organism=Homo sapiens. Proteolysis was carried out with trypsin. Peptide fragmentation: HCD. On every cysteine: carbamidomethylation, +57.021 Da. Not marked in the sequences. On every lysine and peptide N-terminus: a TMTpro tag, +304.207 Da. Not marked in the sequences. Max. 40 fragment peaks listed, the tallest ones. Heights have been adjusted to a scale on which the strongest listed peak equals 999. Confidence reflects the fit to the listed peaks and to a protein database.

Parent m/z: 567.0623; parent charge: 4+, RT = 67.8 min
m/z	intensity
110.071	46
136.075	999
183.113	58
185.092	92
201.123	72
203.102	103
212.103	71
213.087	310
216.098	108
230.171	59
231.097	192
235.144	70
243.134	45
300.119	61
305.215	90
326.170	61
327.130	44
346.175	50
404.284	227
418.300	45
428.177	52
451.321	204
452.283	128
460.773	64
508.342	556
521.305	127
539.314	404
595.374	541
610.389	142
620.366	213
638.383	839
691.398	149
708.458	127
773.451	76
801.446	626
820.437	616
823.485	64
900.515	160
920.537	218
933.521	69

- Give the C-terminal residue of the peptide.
  Lysine, written K.

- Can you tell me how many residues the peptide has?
  Its length is 15 residues.

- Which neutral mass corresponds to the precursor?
  Using (m/z − 1.00728) × 4, the mass is 2264.220 Da.

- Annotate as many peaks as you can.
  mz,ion
451.32,y1
508.34,y2
595.37,y3
708.46,y4
823.49,y5
920.54,y6
460.77,y6++
452.28,b1
539.31,b2
638.38,b3
801.45,b4
900.52,b5
521.31,b2-H2O
610.39,a3
773.45,a4
183.11,int. VT-H2O
185.09,int. PD-CO
201.12,int. VT
203.10,int. TE-CO
213.09,int. PD
216.10,int. SQ
231.10,int. TE
326.17,int. PDL
428.18,int. SQPD
136.08,imm Y
305.22,whole tag

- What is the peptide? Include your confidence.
  FSVYVTESQPDLSGK [high, 99%]

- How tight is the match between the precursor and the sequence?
  Expected m/z 567.0619; deviation +0.7 ppm.

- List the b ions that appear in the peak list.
  b1, b2, b3, b4 and b5.

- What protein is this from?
  Translation initiation factor eIF2B subunit alpha (EIF2B1, Q14232), residues 148 to 162.